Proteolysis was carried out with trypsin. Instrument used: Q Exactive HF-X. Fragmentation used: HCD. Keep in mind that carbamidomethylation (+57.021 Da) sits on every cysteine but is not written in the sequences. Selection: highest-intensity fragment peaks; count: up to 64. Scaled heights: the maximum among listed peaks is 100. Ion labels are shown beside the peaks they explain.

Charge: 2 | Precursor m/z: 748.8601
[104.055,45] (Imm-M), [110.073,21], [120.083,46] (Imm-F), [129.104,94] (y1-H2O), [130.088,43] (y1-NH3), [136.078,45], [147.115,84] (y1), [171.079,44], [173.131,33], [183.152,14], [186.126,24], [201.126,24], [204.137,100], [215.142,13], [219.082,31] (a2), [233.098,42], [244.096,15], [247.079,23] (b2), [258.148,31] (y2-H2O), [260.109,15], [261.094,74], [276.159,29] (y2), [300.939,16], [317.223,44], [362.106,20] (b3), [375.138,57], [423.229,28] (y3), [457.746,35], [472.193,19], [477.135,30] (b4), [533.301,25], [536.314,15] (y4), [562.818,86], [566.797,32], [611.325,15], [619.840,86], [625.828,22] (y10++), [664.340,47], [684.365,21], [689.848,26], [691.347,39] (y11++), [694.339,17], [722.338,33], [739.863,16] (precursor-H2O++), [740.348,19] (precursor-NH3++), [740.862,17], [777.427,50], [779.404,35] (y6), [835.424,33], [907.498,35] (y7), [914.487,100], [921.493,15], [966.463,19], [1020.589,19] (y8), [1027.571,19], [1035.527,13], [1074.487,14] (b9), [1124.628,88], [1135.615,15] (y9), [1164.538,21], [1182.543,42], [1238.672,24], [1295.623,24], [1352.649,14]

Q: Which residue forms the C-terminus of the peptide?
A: Lysine (K)

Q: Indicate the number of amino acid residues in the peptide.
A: 12 amino acid residues.

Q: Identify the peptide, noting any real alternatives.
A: N[+0.9840]MDDLKNELFEK - 0.99

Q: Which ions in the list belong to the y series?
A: y1, y2, y3, y4, y6, y7, y8, y9, y10 and y11.

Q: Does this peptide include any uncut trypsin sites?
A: 1 skipped, after K6.